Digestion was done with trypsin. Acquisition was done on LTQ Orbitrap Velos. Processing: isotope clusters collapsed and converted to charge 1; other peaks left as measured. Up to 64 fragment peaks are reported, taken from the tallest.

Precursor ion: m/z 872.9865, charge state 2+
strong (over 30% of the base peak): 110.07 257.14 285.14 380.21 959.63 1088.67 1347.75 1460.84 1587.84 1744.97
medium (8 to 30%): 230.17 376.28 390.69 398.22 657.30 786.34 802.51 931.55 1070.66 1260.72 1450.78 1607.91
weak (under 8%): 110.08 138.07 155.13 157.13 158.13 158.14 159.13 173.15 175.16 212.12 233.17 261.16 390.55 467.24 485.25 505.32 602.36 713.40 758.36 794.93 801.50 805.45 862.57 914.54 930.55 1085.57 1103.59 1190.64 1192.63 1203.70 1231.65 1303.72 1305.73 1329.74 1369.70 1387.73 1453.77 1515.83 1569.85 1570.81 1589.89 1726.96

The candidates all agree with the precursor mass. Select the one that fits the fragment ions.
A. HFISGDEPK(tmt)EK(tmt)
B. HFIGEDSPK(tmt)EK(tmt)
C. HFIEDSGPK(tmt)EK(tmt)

A.

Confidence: almost certain, 99%
Matched peaks: 110.07 = imm(H); 230.17 = whole tag; 233.17 = int(FI-CO); 257.14 = a2; 261.16 = int(FI); 285.14 = b2; 376.28 = y1; 380.21 = b3-H2O; 398.22 = b3; 467.24 = b4-H2O; 485.25 = b4; 505.32 = y2; 602.36 = y6++; 657.30 = b6; 713.40 = int(EPK(tmt)E); 786.34 = b7; 862.57 = y3; 959.63 = y4; 1070.66 = y5-H2O; 1088.67 = y5; 1203.70 = y6; 1260.72 = y7; 1329.74 = y8-H2O; 1347.75 = y8; 1369.70 = b10; 1460.84 = y9; 1589.89 = y10-H2O; 1607.91 = y10; 1744.97 = p